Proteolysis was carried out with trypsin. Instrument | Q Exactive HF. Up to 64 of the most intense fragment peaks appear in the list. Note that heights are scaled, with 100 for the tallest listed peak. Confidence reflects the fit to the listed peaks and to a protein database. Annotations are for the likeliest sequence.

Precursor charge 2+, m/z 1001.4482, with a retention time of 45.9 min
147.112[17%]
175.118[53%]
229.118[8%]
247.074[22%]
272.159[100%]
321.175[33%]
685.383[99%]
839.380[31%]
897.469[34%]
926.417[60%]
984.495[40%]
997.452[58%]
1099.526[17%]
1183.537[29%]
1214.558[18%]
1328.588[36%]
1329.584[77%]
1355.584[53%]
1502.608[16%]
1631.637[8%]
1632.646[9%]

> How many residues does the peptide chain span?
19 residues in total.

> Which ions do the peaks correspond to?
147.112 (y1 +K), 321.175 (y3 +SS), 839.380 (y8), 926.417 (y9 +S), 997.452 (y10 +A), 1183.537 (y11 +W), 1355.584 (y13 +GD), 1502.608 (y14 +M(ox)), 1631.637 (y15 +E), 272.159 (b3 +TGI), 229.118 (internal VE), 1632.646 (y15 M+1)

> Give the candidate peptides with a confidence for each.
TGIVEM(ox)GDWASGTSSWSSK, 99%

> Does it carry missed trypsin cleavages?
No missed cleavages.

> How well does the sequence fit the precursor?
Compared with the calculated m/z (1001.4466), the error amounts to +1.6 ppm.